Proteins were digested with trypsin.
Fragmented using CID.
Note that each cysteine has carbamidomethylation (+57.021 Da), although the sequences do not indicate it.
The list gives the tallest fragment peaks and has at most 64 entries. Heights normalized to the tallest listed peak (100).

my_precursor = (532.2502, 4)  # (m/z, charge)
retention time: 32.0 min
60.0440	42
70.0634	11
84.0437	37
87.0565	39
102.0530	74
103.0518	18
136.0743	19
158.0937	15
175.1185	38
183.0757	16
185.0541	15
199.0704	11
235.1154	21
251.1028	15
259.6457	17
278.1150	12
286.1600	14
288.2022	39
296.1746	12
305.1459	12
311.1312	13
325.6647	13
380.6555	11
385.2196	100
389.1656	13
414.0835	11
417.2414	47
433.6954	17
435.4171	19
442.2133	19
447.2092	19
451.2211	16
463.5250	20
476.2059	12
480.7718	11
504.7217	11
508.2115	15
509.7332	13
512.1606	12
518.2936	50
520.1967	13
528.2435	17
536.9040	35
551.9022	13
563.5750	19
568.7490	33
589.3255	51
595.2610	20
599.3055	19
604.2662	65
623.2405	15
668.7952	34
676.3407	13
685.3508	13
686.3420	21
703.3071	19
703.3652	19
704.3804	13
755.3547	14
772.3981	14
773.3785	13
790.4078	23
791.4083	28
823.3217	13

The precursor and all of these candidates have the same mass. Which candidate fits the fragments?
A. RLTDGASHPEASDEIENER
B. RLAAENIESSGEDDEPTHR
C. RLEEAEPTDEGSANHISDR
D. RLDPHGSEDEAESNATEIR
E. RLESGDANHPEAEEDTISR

Option D, RLDPHGSEDEAESNATEIR. Looking at matched b and y ions, we get 1 for A, 1 for B, 2 for C, 14 for D and 1 for E.

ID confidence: 99%
Annotation:
y1 175.1185
y2 288.2022
y3 417.2414
y4 518.2936
y4(2+) 259.6457
y5 589.3255
y6 703.3652
y7 790.4078
b3 385.2196
b6 676.3407
b10(2+) 568.7490
b11(2+) 604.2662
b12(2+) 668.7952
b15(3+) 536.9040
y1-NH3 158.0937
y5-H2O(2+) 286.1600
y6-H2O 685.3508
y6-NH3 686.3420
y7-H2O 772.3981
y7-NH3 773.3785
y8-H2O(2+) 451.2211
b11-H2O(2+) 595.2610
b13-H2O(2+) 703.3071
int. PHGSE 508.2115
int. PHGSED 623.2405
immonium S 60.0440
immonium P 70.0634
immonium E-H2O 84.0437
immonium N 87.0565
immonium E 102.0530